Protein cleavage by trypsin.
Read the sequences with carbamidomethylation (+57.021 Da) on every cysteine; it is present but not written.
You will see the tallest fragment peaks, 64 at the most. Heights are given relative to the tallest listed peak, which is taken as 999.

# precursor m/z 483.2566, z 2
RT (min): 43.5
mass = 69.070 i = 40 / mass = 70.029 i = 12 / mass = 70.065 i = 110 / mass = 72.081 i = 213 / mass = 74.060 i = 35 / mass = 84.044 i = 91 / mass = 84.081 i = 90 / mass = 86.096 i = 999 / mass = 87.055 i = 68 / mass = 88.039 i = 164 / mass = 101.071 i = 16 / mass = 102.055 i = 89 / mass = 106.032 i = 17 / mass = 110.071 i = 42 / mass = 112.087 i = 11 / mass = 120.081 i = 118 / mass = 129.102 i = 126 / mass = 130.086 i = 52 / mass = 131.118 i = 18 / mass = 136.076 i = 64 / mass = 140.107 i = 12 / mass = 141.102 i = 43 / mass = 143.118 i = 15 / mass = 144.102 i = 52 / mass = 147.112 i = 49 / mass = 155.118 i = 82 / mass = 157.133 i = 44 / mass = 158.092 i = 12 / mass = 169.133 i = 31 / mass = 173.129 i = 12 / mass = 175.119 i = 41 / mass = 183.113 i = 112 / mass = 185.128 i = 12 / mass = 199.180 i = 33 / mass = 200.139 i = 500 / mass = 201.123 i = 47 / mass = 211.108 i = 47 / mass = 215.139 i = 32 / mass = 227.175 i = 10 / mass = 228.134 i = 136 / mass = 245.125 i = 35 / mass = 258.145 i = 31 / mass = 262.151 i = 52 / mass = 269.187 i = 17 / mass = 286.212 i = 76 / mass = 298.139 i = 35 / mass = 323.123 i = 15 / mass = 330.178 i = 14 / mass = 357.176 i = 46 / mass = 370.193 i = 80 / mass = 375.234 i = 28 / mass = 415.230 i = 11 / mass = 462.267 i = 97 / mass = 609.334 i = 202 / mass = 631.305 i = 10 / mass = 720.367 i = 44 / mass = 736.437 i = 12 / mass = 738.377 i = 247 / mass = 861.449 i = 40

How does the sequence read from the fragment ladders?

The precursor m/z of 483.2566 at charge 2+ translates to a neutral mass of 964.499 Da.

y series, read from the C-terminus, starting from water plus a proton (19.018):
y1 175.119: +156.101 = R
y2 262.151: +87.032 = S
y3 375.234: +113.083 = L/I
y4 462.267: +87.033 = S
y5 609.334: +147.067 = F
y6 738.377: +129.043 = E
How far from the last y ion to MH+? 227.13 = possibly A + R, or L/I + N, or Q + V

For the b series, read from the N-terminus and start from a proton (1.007):
b2 228.134: +227.127 = possibly A + R, or L/I + N, or Q + V
b3 357.176: +129.042 = E

From these steps alone: [227.127 Da]EFSLSR. Read L as L or I.

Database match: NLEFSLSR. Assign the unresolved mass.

- NL: calculated 227.127, observed 227.127
The whole peptide comes to 964.498 Da, against 964.499 measured.

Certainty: secure
Fragment assignments: 84.044 is Imm-E-H2O, 86.096 is Imm-L/I, 87.055 is a1, 102.055 is Imm-E, 112.087 is Imm-R-NH3, 120.081 is Imm-F, 158.092 is y1-NH3, 173.129 is internal SL-CO, 175.119 is y1, 183.113 is internal SL-H2O, 200.139 is a2, 201.123 is internal SL, 211.108 is b2-NH3, 228.134 is b2, 245.125 is y2-NH3, 262.151 is y2, 357.176 is b3, 375.234 is y3, 462.267 is y4, 609.334 is y5, 720.367 is y6-H2O, 738.377 is y6